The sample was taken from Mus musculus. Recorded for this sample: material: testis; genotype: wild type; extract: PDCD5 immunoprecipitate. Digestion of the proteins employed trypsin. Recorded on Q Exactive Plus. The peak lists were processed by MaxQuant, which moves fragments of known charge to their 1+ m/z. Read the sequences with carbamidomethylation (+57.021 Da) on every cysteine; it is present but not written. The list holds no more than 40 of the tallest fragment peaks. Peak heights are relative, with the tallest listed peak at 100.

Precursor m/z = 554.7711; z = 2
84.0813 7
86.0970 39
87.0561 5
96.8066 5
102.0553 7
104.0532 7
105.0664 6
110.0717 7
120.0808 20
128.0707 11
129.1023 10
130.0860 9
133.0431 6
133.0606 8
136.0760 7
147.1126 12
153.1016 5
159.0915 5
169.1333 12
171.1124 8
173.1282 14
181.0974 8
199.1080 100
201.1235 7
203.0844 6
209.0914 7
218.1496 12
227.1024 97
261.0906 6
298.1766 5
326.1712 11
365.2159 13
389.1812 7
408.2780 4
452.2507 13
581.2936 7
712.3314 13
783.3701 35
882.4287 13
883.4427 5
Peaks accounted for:
a_2: 199.1080
b_2: 227.1024
y_7: 783.3701
imm(F): 120.0808
y_3: 365.2159
y_8: 882.4287
y_4: 452.2507
y_6: 712.3314
y_1: 147.1126
y_2: 218.1496
a_1: 128.0707
b_3: 326.1712
y_1-H2O: 129.1023
y_1-NH3: 130.0860
internal AV: 171.1124
imm(E): 102.0553
y_5: 581.2936
y_2-NH3: 201.1235
imm(M): 104.0532
imm(K-NH3): 84.0813
b_2-H2O: 209.0914
internal ME: 261.0906
internal AM: 203.0844
a_3: 298.1766
Putative IDs: {"[Delta:H(2)C(2)]-EAVAMESFAK": 0.85}
Theoretical neutral mass: 1107.5270 Da | Precursor error: +0.5 ppm | Intensity explained: 75% | Protein: T-complex protein 1 subunit beta (Cct2, P80314) | Location: 432-441 | Observed mass: 1107.528 Da | Residues whose order the peaks leave open: E1-A2